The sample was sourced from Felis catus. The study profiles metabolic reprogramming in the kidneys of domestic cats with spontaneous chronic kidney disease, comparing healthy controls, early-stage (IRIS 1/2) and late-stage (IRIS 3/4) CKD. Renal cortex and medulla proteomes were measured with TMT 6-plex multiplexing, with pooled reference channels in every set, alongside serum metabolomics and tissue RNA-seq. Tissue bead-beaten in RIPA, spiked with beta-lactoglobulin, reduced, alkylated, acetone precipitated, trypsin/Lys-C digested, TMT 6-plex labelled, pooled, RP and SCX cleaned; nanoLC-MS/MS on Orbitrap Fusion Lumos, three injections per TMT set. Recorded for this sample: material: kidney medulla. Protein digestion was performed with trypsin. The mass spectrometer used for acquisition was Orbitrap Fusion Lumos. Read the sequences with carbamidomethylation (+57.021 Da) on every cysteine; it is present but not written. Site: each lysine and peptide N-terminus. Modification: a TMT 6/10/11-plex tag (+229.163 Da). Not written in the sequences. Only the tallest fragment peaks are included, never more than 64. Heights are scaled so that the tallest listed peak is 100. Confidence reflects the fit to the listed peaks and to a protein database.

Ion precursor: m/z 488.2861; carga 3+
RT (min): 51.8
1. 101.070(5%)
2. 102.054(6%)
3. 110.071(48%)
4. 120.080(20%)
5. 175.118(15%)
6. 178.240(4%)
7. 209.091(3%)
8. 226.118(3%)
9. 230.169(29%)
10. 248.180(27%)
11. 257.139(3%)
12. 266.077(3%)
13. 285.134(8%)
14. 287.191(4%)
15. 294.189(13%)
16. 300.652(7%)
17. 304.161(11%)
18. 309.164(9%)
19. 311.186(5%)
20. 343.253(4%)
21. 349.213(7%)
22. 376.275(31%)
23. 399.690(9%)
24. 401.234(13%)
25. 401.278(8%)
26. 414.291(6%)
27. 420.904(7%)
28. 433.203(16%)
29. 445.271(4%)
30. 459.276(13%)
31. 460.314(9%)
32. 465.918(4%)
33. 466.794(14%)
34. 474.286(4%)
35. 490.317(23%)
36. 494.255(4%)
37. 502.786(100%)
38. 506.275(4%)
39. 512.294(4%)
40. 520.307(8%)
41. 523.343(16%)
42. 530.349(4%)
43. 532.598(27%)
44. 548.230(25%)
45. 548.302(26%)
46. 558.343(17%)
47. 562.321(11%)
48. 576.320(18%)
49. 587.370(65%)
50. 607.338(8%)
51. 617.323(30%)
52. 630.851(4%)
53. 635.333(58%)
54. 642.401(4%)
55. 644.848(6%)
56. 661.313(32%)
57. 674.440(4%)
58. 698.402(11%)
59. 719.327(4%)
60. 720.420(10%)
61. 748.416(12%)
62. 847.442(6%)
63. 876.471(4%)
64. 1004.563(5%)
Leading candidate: GNFSIQPNK (confidence 99%)
Mass error: +1.3 ppm; Intensity explained: 40%; Cleavages seen: 8 of 8; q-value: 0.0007; Residues whose order the peaks leave open: none
Interpreted peaks: [(101.070, "Q immonium"), (120.080, "F immonium"), (230.169, "whole tag"), (287.191, "b1"), (294.189, "y3(2+)"), (376.275, "y1"), (401.234, "b2"), (490.317, "y2"), (520.307, "a3"), (548.302, "b3"), (587.370, "y3"), (607.338, "a4"), (617.323, "b4-18"), (635.333, "b4"), (698.402, "y4-17"), (720.420, "a5"), (748.416, "b5"), (876.471, "b6")]